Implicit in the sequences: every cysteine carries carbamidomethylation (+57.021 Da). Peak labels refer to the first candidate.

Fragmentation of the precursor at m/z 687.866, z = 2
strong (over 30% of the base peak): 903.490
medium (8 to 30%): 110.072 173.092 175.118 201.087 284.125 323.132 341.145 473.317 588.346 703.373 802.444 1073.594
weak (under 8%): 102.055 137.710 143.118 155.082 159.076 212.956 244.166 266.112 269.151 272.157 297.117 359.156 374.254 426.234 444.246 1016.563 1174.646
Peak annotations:
- y1 +R, 175.12
- y3 +AK, 374.25
- y4 +V, 473.32
- y5 +D, 588.35
- y6 +D, 703.37
- y7 +V, 802.44
- y8 +T, 903.49
- y9 +I, 1016.56
- y10 +G, 1073.59
- y11 +T, 1174.65
- b2 +EA, 201.09
- b4 +TG, 359.16
- b3-18, 284.13
- b4-18, 341.15
- a1, 102.06
- a2, 173.09
- int TG, 159.08
Shortlist:
#1 EATGITVDDVAKR | 99%
Elemental formula: C57H99N17O22
Calculated monoisotopic mass: 1373.7151 Da
Cleavages seen: 10 of 12
Observed mass: 1373.717 Da

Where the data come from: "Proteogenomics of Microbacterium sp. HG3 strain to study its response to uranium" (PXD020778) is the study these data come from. Material from Microbacterium sp. was analysed. Experimental condition: strain: HG3. The digest was prepared with trypsin. The mass spectrometer was Q Exactive HF.